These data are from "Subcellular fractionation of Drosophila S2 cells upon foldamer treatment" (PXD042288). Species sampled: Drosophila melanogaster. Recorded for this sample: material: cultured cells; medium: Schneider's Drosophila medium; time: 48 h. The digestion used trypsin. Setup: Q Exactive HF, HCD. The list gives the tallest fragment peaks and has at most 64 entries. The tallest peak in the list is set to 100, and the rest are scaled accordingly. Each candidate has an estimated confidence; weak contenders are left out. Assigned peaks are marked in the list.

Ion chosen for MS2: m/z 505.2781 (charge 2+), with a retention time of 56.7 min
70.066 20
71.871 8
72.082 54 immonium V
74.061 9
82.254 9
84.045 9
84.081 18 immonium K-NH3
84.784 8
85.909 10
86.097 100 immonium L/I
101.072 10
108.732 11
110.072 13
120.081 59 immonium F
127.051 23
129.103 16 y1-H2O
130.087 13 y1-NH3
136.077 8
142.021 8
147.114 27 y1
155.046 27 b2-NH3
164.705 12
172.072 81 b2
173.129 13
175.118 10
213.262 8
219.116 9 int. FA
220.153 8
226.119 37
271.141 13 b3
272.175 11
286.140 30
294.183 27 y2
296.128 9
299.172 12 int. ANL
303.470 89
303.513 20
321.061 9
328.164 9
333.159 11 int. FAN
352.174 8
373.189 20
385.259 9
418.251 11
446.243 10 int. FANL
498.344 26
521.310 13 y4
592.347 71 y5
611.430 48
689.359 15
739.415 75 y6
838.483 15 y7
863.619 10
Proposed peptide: GNVFANLFK [0.99]
Chemical formula: C48H72N12O12 | Matched intensity: 54% | Protein match: ADP-ribosylation factor 1 (Arf1, P61209) | Position in protein: 2-10 | Residues whose order the peaks leave open: G1-N2, N6-L7
Likely co-fragmented peptide: GDLILIIPR, 2+, precursor 505.32. Ions: 175.118 -> y1, 272.175 -> y2, 286.140 -> b3, 385.259 -> y3, 498.344 -> y4, 611.430 -> y5